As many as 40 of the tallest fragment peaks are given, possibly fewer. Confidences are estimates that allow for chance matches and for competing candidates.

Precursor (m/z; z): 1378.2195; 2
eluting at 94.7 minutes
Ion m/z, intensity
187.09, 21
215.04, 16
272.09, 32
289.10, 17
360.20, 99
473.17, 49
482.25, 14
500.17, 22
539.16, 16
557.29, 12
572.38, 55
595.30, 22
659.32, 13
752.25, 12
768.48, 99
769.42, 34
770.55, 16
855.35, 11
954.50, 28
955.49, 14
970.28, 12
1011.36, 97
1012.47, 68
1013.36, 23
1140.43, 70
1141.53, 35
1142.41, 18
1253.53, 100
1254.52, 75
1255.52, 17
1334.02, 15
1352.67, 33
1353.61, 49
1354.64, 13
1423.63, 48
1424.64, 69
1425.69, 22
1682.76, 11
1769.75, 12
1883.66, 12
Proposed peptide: TIGIDLGTTNSC(+57.02)VAVLEGGEPVVIANR
ID confidence: high
Elemental formula: C117H199N33O41S | Theoretical neutral mass: 2754.4222 Da | Intensity explained: 78% | Bond coverage: 17 of 26 | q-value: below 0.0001 | From protein: Chaperone protein DnaK (dnaK, D6GR87) | Taxon: Filifactor alocis
Fragment annotation: [(187.09, "a2"), (215.04, "b2"), (272.09, "b3"), (289.10, "y2"), (360.20, "y3"), (473.17, "y4"), (482.25, "b5-H2O"), (500.17, "b5"), (572.38, "y5"), (595.30, "b6-H2O"), (768.48, "y7"), (769.42, "y7 iso1"), (855.35, "b9-NH3"), (954.50, "y9"), (955.49, "y9 iso1"), (1011.36, "y10"), (1012.47, "y10 iso1"), (1140.43, "y11"), (1141.53, "y11 iso1"), (1253.53, "y12"), (1254.52, "y12 iso1"), (1352.67, "y13"), (1423.63, "y14"), (1682.76, "y16"), (1769.75, "y17"), (1883.66, "y18")]

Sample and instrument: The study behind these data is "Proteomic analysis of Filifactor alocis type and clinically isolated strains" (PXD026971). Sample organism: Filifactor alocis. The study compares the whole proteomes of a Filifactor alocis reference strain and nine clinical oral isolates by label-free quantification, in triplicate cultures per strain. Strains carrying the RTX toxin gene ftxA are compared with strains lacking it. The sample: material: cells; medium: fastidious anaerobe agar; time: 3 days; extract: tryptic digest (PreOmics iST). The protease here was trypsin. Spectra from Orbitrap Fusion, fragmentation method HCD. Expect fragment mass errors of up to 0.5 m/z.